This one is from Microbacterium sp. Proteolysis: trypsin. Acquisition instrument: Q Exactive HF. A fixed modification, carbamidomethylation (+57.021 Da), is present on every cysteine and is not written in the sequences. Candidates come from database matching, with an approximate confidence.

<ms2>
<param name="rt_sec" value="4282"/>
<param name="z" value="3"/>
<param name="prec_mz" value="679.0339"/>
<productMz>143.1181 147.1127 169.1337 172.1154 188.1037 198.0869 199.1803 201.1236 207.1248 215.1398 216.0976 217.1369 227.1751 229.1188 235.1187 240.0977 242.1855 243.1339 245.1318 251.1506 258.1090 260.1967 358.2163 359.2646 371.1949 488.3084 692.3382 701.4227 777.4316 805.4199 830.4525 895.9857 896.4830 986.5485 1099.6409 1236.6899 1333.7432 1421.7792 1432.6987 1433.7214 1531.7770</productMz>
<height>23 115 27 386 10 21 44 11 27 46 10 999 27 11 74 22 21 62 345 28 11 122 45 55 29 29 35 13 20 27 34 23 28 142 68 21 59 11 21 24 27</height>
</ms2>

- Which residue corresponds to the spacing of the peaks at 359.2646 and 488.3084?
  Gap 129.0438: glutamate (E), residue mass 129.0426.

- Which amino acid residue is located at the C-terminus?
  Residue: lysine (K).

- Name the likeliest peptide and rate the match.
  MLLEQSPHLGVENVEVLK
Estimated confidence: 99%

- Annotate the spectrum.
  147.1127 -> y1, 260.1967 -> y2, 359.2646 -> y3, 488.3084 -> y4, 701.4227 -> y6, 830.4525 -> y7, 986.5485 -> y9, 1099.6409 -> y10, 1236.6899 -> y11, 1333.7432 -> y12, 895.9857 -> y16++, 245.1318 -> b2, 358.2163 -> b3, 242.1855 -> y2-H2O, 217.1369 -> a2, 188.1037 -> internal QS-CO, 198.0869 -> internal QS-H2O, 199.1803 -> internal LL-CO, 201.1236 -> internal VE-CO, 207.1248 -> internal PH-CO, 215.1398 -> internal LE-CO, 216.0976 -> internal QS, 227.1751 -> internal LL, 229.1188 -> internal VE, 235.1187 -> internal PH, 240.0977 -> internal EQ-H2O, 243.1339 -> internal LE, 251.1506 -> internal HL, 258.1090 -> internal EQ, 371.1949 -> internal LEQ, 896.4830 -> y16++ M+1

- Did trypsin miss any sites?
  Zero missed sites.

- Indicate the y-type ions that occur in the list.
  y1, y2, y3, y4, y6, y7, y9, y10, y11, y12 and y16.

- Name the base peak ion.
  m/z 217.1369 corresponds to a2, i.e. the first 2 residues (ML), charge 1+, minus CO.

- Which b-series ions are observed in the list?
  b2 and b3.